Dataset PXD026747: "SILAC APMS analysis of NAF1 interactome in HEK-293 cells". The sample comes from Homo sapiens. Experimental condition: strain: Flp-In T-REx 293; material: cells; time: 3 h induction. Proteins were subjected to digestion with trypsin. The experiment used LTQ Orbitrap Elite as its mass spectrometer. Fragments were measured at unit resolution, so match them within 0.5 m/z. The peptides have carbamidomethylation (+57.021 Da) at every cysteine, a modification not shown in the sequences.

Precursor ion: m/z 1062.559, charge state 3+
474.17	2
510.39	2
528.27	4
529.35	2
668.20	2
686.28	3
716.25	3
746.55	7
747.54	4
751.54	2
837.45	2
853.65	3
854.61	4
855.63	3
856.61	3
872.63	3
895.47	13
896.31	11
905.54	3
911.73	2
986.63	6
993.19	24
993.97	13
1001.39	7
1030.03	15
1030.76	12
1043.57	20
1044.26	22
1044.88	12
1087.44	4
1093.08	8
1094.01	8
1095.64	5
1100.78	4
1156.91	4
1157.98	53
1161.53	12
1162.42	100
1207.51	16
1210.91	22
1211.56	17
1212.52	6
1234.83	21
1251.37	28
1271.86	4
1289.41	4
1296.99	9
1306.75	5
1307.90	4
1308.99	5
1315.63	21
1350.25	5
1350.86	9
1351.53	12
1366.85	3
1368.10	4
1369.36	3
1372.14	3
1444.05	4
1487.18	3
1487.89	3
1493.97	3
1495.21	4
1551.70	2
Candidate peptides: {"IVSGEAESVEVTPENLQDFVGK(+4.03)PVFTVER(+6.02)": "highly likely"}
PTMs: a SILAC label on K22 and a heavy SILAC label on R29
Elemental formula: C135[13C]6H219[2H]4N35O48
Theoretical neutral mass: 3184.6537 Da
Bonds covered: 11 of 28
From protein: Lon protease homolog, mitochondrial (LONP1, P36776)
Residues: 727-755
Measured neutral mass: 3184.655 Da
Annotation:
m/z 510.39: y4
m/z 686.28: b7
m/z 853.65: y7
m/z 872.63: b9
m/z 993.19: y17²⁺
m/z 1001.39: b10
m/z 1043.57: y18²⁺
m/z 1093.08: y19²⁺
m/z 1157.98: y20²⁺
m/z 1207.51: y21²⁺
m/z 1315.63: y23²⁺
m/z 1350.86: y24²⁺
m/z 1487.18: y27²⁺